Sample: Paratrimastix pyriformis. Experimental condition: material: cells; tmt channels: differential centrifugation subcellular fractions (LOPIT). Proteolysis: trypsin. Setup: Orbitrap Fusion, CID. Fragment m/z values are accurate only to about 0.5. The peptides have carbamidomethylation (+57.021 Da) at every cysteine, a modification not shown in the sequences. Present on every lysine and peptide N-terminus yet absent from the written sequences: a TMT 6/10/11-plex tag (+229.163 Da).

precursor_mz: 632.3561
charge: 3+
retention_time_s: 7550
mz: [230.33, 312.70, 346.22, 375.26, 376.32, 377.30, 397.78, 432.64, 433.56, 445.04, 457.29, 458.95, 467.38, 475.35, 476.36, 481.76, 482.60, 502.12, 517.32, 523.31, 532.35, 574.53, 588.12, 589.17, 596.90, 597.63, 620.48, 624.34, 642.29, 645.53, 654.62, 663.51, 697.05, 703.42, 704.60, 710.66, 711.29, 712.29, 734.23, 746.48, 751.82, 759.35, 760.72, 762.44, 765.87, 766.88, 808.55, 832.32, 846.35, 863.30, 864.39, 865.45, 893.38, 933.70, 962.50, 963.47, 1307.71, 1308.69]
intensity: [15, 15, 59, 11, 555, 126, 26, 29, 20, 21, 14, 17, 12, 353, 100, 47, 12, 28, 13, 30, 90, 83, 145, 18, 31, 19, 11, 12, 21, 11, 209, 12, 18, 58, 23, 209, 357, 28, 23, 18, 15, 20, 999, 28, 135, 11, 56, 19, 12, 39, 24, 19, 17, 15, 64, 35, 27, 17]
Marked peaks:
ion	m/z
y1	376.32
y2	475.35
y4	703.42
b7	863.30
b8	962.50
b8(2+)	481.76
b9(2+)	532.35
b10(2+)	596.90
b11	1307.71
b11(2+)	654.62
b12(2+)	711.29
b13(2+)	760.72
b9-H2O(2+)	523.31
b10-H2O(2+)	588.12
y1 13C	377.30
y2 13C	476.36
y4 13C	704.60
b7 13C	864.39
b8 13C	963.47
b11 13C	1308.69
Call: AGASFAEVTEDLVK
Certainty: 99%
Other possibilities: none
Mods: only the fixed ones; Formula: C79[13C]8H141N17[15N]2O27; Monoisotopic mass: 1894.0453 Da; Precursor mass error: +0.6 ppm; Intensity explained: 75%; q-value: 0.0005; Source protein: Narbonolide/10-deoxymethynolide synthase PikA1 (PAPYR_8948, A0ABQ8U9J5); Specificity: one end was not made by the enzyme